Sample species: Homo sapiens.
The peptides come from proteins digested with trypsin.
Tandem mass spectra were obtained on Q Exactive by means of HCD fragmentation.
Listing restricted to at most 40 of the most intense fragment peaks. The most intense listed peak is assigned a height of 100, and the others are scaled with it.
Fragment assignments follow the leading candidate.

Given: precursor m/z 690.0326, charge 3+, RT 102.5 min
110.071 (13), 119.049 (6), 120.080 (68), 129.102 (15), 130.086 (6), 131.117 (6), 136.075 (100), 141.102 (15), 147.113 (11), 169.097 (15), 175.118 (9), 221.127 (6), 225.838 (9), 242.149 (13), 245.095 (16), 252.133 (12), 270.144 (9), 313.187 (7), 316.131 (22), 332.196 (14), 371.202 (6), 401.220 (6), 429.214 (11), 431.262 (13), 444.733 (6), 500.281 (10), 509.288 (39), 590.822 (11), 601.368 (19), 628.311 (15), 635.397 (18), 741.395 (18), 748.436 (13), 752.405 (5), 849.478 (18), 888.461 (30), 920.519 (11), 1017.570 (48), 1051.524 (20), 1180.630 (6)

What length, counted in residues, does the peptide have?
Residues: 19.

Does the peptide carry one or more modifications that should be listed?
Yep: oxidation on M5.

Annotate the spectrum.
147.11  y1+
332.20  y3+
431.26  y4+
601.37  y6+
748.44  y7+
849.48  y8+
920.52  y9+
1017.57  y10+
509.29  y10++
1180.63  y11+
590.82  y11++
242.15  b2+
313.19  b3+
628.31  b6+
741.40  b7+
888.46  b8+
1051.52  b9+
129.10  y1-H2O+
130.09  y1-NH3+
500.28  y10-H2O++
141.10  int. AP-CO
169.10  int. AP
245.10  int. PM(+15.99)
252.13  int. PAT-H2O
270.14  int. PAT
316.13  int. APM(+15.99)
429.21  int. PM(+15.99)AL
120.08  imm F
136.08  imm Y

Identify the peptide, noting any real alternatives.
LQAPM(+15.99)ALFYPATFGIVGQK (prob. 0.99)

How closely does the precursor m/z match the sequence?
The expected m/z is 690.0360, making the error -5.0 ppm.

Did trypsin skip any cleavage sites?
It has none.

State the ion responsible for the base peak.
m/z 136.075 is identified as imm Y, representing the immonium ion of tyrosine.